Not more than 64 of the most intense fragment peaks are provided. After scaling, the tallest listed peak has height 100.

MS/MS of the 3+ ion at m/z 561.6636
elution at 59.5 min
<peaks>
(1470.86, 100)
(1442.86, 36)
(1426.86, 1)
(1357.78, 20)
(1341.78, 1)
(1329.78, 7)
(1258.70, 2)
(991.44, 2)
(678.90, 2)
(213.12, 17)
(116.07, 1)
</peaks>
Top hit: VPRPYIAARFSVLPP [90%]
Molecular formula: C81H127N21O18
Explained intensity: 96%
Backbone bonds with an ion: 4 of 14
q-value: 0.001
From protein: Receptor-type tyrosine-protein phosphatase S (PTPRS, Q13332)
Location: 1204-1218
Order taken from the database: V1-S11
Peak identities:
116.07 y1
213.12 y2
1258.70 b11
1329.78 a12
1357.78 b12
1442.86 a13
1470.86 b13

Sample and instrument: Sample: Homo sapiens. Sample conditions: strain: C8166; material: T cell line cells; treatment: uninfected; extract: HLA class I-bound peptides (W6/32 immunoprecipitation). Proteolytic digestion was not part of the sample preparation. Spectrometer: Orbitrap Fusion Lumos.